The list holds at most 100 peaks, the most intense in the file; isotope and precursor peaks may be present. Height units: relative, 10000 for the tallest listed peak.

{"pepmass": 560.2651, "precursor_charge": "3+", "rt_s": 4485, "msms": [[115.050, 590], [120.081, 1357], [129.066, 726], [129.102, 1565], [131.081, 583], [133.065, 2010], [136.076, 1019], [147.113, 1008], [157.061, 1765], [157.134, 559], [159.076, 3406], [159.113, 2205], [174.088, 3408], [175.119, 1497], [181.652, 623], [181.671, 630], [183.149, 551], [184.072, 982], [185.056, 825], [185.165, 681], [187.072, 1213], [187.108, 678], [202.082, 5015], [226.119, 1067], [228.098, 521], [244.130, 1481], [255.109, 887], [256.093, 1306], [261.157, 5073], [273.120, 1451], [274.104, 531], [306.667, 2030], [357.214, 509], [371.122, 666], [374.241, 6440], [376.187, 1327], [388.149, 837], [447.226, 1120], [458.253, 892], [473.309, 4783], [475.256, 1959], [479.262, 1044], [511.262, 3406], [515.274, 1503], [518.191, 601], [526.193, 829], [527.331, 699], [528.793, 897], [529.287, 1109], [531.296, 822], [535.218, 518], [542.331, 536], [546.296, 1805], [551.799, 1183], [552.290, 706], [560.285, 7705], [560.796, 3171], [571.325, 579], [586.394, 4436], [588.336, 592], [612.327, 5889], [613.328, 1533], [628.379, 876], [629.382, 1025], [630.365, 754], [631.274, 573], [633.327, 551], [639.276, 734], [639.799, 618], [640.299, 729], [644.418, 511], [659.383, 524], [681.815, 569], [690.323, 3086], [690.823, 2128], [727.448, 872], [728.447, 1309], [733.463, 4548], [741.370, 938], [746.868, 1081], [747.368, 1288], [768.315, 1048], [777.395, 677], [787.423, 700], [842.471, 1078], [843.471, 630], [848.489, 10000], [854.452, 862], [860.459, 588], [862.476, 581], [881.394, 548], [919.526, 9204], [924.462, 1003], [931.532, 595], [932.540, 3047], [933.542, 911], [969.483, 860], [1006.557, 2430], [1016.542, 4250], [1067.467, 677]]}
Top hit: DALTGDHDLEPGPWR (0.99)
Chemical formula: C73H107N21O25 | Bond coverage: 10 of 14 | Protein match: Uncharacterized protein Rv2567 (Rv2567, P9WL97) | Residues: 96-110
Ions assigned:
175.119  y1
458.253  y3
515.274  y4
612.327  y5
306.667  y5^2
741.370  y6
854.452  y7
969.483  y8
639.799  y11^2
690.323  y12^2
746.868  y13^2
187.072  b2
1067.467  b10
681.815  y12-NH3^2
159.076  a2
613.328  y5 iso1
640.299  y11^2 iso1
690.823  y12^2 iso1
Likely also present: NSADFLVINK/2 at m/z 560.80, with y1 147.113, b2 202.082, y2 261.157, b3 273.120, y3 374.241, b4 388.149, y4 473.309, b5 535.218, y5 586.394, y6 733.463, b7 747.368, y7 848.489, b8 860.459, y8 919.526, y9 1006.557

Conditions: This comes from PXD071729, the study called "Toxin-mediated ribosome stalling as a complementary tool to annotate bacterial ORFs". Origin (species): Mycobacterium tuberculosis H37Rv. Protease used: trypsin. Spectra from Orbitrap Eclipse.